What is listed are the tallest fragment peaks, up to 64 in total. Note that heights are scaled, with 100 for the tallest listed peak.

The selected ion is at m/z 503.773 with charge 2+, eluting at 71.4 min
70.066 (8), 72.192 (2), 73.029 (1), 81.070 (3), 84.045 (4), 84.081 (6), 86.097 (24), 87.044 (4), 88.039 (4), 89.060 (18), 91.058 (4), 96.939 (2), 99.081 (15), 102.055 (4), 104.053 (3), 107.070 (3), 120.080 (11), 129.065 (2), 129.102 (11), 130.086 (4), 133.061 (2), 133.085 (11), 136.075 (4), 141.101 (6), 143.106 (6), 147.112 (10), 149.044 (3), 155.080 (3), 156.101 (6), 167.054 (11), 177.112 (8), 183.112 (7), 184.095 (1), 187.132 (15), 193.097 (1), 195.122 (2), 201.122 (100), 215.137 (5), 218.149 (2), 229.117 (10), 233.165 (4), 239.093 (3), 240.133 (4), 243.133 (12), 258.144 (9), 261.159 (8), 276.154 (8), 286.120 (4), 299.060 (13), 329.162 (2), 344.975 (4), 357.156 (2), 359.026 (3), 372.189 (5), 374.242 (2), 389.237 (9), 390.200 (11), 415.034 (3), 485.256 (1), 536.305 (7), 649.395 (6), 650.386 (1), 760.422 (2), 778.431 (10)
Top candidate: DIELFLEK 0.99
Modifications: none | Formula: C47H75N9O15 | Theoretical neutral mass: 1005.5383 Da | Share of listed intensity explained: 60% | Bond coverage: 6 of 7 | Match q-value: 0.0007 | Protein match: Phospho-2-dehydro-3-deoxyheptonate aldolase (aroF, A0A0K2G860) | Residues: 170-177 | Protein's organism: Nitrospira moscoviensis | Order not fixed by the main ion series: D1-I2
Assignments: 201.122 -> a(2), 86.097 -> imm(L/I), 243.133 -> IE internal, 120.080 -> imm(F), 129.102 -> y(1)-H2O, 390.200 -> ELF internal, 147.112 -> y(1), 778.431 -> y(6), 229.117 -> b(2), 389.237 -> y(3), 258.144 -> y(2)-H2O, 276.154 -> y(2), 261.159 -> LF internal, 536.305 -> y(4), 84.081 -> imm(K-NH3), 649.395 -> y(5), 215.137 -> IE-CO internal, 372.189 -> ELF-H2O internal, 233.165 -> LF-CO internal, 102.055 -> imm(E), 130.086 -> y(1)-NH3, 88.039 -> a(1), 84.045 -> imm(E-H2O), 760.422 -> y(6)-H2O, 374.242 -> LFL internal

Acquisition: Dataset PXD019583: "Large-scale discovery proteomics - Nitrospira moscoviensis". The sample was sourced from Nitrospira moscoviensis. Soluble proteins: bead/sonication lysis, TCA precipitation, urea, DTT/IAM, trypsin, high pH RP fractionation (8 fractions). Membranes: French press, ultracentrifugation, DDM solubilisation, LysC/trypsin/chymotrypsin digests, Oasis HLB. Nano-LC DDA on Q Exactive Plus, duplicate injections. Conditions of this sample: run type: fraction series; strain: M-1; genome: NZ_CP011801.1; material: cells; medium: NOB mineral salts medium with nitrite; setting: membrane bioreactor, steady state; extract: soluble protein fraction, high pH reversed-phase fractionated; fraction: high pH fraction 3. Proteins were digested with trypsin.